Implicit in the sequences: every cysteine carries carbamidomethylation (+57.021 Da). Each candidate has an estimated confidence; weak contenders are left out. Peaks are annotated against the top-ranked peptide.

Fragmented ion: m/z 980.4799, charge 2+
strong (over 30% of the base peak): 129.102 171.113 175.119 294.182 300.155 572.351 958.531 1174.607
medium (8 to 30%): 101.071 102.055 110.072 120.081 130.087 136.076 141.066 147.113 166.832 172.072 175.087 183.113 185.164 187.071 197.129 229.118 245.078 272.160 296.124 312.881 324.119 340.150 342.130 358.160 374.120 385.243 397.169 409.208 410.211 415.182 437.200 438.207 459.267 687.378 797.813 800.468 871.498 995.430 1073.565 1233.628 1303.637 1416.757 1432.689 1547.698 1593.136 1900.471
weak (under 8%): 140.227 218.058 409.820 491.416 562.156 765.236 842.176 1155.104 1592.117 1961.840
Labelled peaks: [(102.055, "imm. E"), (171.113, "b2"), (172.072, "internal GN"), (175.119, "y1"), (187.071, "internal GE"), (229.118, "internal ID"), (245.078, "internal DE"), (272.160, "a3"), (300.155, "b3"), (340.150, "internal EID-H2O"), (358.160, "internal EID"), (374.120, "internal DEE"), (415.182, "internal GEID"), (459.267, "y4"), (572.351, "y5"), (687.378, "y6"), (800.468, "y7"), (871.498, "y8"), (958.531, "y9"), (1073.565, "y10"), (1174.607, "y11"), (1303.637, "y12"), (1432.689, "y13")]
Proposed peptide: IGEIDEETDSALDLGNIR - 99%
PTMs: none
Chemical formula: C81H134N22O34
Monoisotopic mass: 1958.9433 Da
Error: +1.0 ppm
Bond coverage: 13 of 17
Source protein: U6 snRNA-associated Sm-like protein LSm8 (LSM8, O95777)
Location: 70-87
Measured neutral mass: 1958.945 Da
Order not shown by the fragments: I1-G2, I4-D5, G15-I17

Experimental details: The sample was taken from Homo sapiens. Experimental condition: clinical group: histologically normal; time: adult; material: monocytes; extract: basic reversed-phase peptide fractionation; method: basic reversed-phase fractionation, LTQ Orbitrap Velos; fraction: 19. Fragmentation used: HCD.